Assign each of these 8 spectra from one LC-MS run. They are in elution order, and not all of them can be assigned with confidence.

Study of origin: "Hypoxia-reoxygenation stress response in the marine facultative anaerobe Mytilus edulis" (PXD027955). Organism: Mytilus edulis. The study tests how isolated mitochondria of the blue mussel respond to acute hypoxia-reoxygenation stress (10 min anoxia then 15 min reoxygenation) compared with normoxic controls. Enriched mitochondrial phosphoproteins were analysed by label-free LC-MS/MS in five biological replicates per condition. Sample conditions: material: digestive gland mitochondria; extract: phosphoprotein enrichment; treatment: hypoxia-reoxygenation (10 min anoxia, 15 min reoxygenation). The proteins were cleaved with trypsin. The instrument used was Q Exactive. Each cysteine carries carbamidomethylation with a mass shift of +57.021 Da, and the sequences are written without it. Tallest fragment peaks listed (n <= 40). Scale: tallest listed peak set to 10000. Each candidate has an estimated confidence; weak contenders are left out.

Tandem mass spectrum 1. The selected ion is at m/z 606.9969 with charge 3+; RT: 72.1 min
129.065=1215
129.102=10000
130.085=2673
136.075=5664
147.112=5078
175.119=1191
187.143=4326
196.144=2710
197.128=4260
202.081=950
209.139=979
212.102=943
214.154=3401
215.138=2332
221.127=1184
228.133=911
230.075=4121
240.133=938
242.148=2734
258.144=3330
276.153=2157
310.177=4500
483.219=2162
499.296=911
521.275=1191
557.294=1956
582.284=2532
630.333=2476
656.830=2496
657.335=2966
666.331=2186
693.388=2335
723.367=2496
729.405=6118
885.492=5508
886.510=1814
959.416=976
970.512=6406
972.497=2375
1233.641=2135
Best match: QLLQVEHPNAAEVIEK isolated at M+1 (more likely than not, 80%); alternatively other (less likely, 20%)
Marked peaks:
147.112  y1
276.153  y2
970.512  y9
242.148  b2
129.102  y1-H2O
130.085  y1-NH3
258.144  y2-H2O
723.367  y13-H2O(2+)
693.388  b6-H2O
521.275  b9-H2O(2+)
557.294  b10-NH3(2+)
656.830  b12-H2O(2+)
657.335  b12-NH3(2+)
214.154  a2
483.219  int PNAAE
582.284  int PNAAEV

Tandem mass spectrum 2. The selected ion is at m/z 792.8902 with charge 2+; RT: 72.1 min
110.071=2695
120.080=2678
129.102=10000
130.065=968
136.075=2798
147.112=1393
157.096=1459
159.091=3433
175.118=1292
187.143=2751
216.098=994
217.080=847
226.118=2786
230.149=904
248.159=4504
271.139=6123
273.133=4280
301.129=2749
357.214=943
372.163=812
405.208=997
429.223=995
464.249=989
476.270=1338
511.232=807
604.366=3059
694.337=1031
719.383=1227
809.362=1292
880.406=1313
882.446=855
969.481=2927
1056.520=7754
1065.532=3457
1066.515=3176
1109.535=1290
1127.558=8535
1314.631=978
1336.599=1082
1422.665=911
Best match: GVNWASSYDKLDTK isolated at M+1 (almost certain, 99%)
Marked peaks:
147.112  y1
248.159  y2
476.270  y4
604.366  y5
719.383  y6
882.446  y7
969.481  y8
1056.520  y9
1127.558  y10
157.096  b2
271.139  b3
1336.599  b12
230.149  y2-H2O
1109.535  y10-H2O
511.232  b5-NH3
129.102  a2
217.080  int DT
273.133  int NW-CO
301.129  int NW
357.214  int DKL
372.163  int NWA
136.075  imm Y
159.091  imm W

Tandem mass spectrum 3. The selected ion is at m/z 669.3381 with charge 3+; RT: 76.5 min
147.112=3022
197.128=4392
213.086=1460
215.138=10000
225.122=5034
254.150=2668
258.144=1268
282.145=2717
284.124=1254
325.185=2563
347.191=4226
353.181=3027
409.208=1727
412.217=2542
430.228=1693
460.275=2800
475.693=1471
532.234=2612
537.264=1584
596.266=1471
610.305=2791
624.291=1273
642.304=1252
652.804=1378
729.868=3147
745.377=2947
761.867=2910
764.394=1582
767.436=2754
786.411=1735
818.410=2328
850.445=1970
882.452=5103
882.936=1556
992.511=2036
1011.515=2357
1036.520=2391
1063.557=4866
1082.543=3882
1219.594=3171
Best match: ELGALGM(ox)VHAEN(deam)GHLIAEK (almost certain, 98%)
Marked peaks:
147.112  y1
347.191  y3
460.275  y4
767.436  y7
1011.515  y9
1082.543  y10
1219.594  y11
610.305  y11(2+)
761.867  y14(2+)
818.410  y15(2+)
258.144  y2-H2O
729.868  y14-CH4SO(2+)
786.411  y15-CH4SO(2+)
225.122  b2-H2O
282.145  b3-H2O
353.181  b4-H2O
215.138  a2

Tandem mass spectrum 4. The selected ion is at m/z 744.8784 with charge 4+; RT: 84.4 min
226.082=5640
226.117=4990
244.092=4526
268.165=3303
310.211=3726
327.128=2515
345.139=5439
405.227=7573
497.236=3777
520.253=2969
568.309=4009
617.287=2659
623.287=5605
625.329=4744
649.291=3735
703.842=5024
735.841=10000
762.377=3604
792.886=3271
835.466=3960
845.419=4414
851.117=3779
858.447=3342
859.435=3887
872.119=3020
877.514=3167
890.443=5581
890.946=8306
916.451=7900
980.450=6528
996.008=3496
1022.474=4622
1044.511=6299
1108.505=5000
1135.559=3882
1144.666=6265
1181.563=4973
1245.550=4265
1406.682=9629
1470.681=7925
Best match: SSSTPAVGGDKPLPVLPQHQAM(ox)IEDMVR (highly likely, 90%)
Marked peaks:
405.227  y3
520.253  y4
649.291  y5
762.377  y6
980.450  y8
1108.505  y9
623.287  y10(2+)
1470.681  y12
735.841  y12(2+)
890.443  y15(2+)
872.119  y24(3+)
845.419  y7-CH4SO
916.451  y8-CH4SO
1044.511  y9-CH4SO
1181.563  y10-CH4SO
1406.682  y12-CH4SO
703.842  y12-CH4SO(2+)
858.447  y15-CH4SO(2+)
244.092  b3-H2O
345.139  b4-H2O
268.165  int PAV
310.211  int LPV
497.236  int PAVGGD
890.946  y15(2+) M+1

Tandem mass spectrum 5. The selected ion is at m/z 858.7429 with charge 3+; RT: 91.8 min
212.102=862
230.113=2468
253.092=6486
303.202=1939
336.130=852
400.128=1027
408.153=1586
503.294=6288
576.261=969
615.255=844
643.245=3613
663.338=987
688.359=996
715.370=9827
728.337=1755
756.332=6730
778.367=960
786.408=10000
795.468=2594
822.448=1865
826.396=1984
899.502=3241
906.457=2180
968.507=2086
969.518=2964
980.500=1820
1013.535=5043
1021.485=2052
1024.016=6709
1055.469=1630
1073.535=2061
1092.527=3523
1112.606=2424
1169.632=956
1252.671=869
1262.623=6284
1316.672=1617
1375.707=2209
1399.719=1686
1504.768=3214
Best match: FNDEHIPNSPYM(ox)VNIAPDSGLAR isolated at M+1 (highly likely, 90%)
Marked peaks:
503.294  y5
715.370  y7
786.408  y8
899.502  y9
1013.535  y10
1112.606  y11
643.245  b5
756.332  b6
576.261  b10(2+)
615.255  a5
728.337  a6
212.102  int PN

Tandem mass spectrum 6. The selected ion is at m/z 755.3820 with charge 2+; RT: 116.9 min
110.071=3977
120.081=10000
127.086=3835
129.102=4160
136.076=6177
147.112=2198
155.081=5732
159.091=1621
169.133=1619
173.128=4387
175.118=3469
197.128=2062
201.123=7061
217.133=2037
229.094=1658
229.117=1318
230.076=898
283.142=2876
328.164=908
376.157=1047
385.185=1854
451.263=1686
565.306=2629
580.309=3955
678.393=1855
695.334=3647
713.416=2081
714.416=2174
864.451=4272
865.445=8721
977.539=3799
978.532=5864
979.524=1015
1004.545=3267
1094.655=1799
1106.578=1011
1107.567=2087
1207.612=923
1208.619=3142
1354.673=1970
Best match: GPFTEIGIN(deam)EYLR (almost certain, 99%)
Marked peaks:
175.118  y1
451.263  y3
580.309  y4
695.334  y5
865.445  y7
978.532  y8
1107.567  y9
1208.619  y10
155.081  b2
385.185  b4-H2O
127.086  a2
201.123  int IN(deam)-CO
229.117  int IN(deam)
120.081  imm F
136.076  imm Y

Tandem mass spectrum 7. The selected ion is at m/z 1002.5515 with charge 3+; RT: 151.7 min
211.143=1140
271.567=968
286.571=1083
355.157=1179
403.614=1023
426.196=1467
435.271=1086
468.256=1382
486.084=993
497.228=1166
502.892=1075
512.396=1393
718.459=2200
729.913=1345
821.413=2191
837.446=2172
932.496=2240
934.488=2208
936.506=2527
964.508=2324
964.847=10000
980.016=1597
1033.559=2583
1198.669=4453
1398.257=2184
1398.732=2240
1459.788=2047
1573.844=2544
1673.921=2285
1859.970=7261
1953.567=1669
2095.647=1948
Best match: IPPGAEAANILVGEVDFLTNHQIVAFIR isolated at M+1 (highly likely, 85%); alternatively other (less likely, 15%)
Marked peaks:
435.271  y3
718.459  y6
1198.669  y10
729.913  y12(2+)
1573.844  y13
211.143  b2
821.413  b9
934.488  b10
426.196  int PGAEA

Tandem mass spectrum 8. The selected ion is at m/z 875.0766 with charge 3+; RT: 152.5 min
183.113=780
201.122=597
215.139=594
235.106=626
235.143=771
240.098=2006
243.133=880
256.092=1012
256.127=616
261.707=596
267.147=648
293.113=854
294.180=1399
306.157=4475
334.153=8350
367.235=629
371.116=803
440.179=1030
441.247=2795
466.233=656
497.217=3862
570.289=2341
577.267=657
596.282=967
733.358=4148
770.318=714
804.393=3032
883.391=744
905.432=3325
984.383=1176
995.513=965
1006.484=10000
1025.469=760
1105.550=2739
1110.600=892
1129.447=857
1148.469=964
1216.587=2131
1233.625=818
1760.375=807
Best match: FWYVDGTDYLEQVTTAYEFFK isolated at M+1 (almost certain, 99%)
Marked peaks:
294.180  y2
441.247  y3
570.289  y4
733.358  y5
804.393  y6
905.432  y7
1006.484  y8
1105.550  y9
334.153  b2
497.217  b3
596.282  b4
1216.587  y10-NH3
1129.447  b9-H2O
306.157  a2
183.113  int VT-H2O
201.122  int VT
215.139  int LE-CO
235.106  int AY
243.133  int LE
293.113  int YE
440.179  int YEF